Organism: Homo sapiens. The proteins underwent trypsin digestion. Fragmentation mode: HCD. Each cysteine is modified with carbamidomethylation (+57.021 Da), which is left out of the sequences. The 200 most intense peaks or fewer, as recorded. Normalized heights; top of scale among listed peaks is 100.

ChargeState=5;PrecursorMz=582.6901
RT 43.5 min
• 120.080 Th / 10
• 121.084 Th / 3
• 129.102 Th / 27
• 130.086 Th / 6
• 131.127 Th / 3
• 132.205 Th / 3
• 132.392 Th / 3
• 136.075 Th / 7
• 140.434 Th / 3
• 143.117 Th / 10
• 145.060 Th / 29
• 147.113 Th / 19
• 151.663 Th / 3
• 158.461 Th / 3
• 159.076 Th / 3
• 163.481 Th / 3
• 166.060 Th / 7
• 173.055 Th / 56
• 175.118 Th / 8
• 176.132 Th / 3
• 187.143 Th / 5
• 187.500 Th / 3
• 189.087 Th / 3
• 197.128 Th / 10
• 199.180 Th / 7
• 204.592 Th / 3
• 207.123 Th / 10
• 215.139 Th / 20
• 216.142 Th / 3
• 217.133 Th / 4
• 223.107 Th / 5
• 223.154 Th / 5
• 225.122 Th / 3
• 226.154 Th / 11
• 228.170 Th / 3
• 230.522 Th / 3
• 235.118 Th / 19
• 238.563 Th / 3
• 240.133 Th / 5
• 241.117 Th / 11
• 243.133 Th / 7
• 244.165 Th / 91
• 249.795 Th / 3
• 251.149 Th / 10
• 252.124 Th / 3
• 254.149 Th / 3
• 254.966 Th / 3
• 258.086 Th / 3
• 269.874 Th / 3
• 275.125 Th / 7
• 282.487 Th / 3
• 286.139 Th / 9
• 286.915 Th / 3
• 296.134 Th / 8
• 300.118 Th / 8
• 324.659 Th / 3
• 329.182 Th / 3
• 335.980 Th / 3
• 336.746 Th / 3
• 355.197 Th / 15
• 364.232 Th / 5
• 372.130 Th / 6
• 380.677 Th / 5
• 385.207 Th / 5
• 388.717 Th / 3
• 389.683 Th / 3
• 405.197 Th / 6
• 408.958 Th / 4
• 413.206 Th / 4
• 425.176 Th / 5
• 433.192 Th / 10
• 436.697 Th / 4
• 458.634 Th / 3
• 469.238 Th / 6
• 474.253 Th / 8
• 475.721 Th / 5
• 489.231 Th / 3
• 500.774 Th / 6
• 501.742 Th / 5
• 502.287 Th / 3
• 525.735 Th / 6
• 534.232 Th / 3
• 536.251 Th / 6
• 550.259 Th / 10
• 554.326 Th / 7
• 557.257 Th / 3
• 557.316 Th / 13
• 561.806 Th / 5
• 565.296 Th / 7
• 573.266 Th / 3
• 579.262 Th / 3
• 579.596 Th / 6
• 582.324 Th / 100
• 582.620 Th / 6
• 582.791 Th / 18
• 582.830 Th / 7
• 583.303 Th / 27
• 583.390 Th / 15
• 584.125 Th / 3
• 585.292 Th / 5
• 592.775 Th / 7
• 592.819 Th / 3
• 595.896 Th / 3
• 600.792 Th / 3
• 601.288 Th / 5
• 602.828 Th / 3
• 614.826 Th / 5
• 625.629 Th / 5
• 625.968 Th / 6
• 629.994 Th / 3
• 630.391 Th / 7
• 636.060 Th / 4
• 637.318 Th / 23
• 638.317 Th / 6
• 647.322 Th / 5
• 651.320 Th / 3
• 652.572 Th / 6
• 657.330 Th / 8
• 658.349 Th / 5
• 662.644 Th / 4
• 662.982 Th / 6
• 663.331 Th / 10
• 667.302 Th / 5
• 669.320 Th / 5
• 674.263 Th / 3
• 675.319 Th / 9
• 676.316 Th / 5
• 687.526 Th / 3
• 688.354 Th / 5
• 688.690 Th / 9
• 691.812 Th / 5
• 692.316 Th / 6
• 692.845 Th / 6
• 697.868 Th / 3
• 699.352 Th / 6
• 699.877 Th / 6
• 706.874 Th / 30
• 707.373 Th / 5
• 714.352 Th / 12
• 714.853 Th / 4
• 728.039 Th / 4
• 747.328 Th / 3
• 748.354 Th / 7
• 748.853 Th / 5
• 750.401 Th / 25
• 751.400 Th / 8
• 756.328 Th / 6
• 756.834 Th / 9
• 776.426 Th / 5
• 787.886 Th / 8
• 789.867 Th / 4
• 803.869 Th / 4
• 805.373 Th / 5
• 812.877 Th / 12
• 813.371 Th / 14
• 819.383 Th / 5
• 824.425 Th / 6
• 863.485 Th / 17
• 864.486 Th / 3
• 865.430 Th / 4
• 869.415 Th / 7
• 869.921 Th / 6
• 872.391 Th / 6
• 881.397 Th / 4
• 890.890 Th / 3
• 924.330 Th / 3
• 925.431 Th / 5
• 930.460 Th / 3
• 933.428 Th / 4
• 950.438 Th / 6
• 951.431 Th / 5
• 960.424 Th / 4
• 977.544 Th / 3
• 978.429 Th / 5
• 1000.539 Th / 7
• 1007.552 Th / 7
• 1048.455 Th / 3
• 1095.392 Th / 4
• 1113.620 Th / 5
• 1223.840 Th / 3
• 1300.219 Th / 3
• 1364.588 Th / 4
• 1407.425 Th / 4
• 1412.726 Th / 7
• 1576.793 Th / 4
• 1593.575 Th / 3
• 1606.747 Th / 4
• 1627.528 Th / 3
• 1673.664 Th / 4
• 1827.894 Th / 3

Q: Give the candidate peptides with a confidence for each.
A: [+43.0058]-ELESAHHPFTAPHPSDIHLLYTEPK [confident, 99%]

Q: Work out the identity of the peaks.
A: y1 (147.113), y2 (244.165), y4 (474.253), y5 (637.318), y6 (750.401), y7 (863.485), y8 (1000.539), y8^2 (500.774), y9 (1113.620), y9^2 (557.316), y10^2 (614.826), y11^2 (658.349), y12 (1412.726), y12^2 (706.874), y18^3 (688.354), b1 (173.055), b2 (286.139), y1-H2O (129.102), y1-NH3 (130.086), y2-H2O (226.154), y3-H2O (355.197), y12-H2O^2 (697.868), a1 (145.060), internal SA (159.076), internal HP-CO (207.123), internal LE-CO (215.139), internal IH-CO (223.154), internal LE-H2O (225.122), internal HP (235.118), internal LE (243.133), internal IH (251.149), internal HH (275.125), internal SAH (296.134), internal PSD (300.118), internal IHL (364.232), internal ESAH (425.176), internal SAHH (433.192), internal PHPSD (534.232), internal PSDIH (550.259), internal PFTAPH (651.320), imm F (120.080), imm Y (136.075), internal LE-CO+i (216.142), y5+i (638.317), y18^3+i (688.690), y12^2+i (707.373), y6+i (751.400), y7+i (864.486)

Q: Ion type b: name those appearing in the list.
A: b1 and b2.

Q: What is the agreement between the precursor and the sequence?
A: The expected m/z is 582.6902, making the error -0.1 ppm.

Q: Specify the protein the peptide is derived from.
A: Aspartate--tRNA ligase, mitochondrial (DARS2, Q6PI48), residues 496 to 520.

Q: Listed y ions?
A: y1, y2, y4, y5, y6, y7, y8, y9, y10, y11, y12 and y18.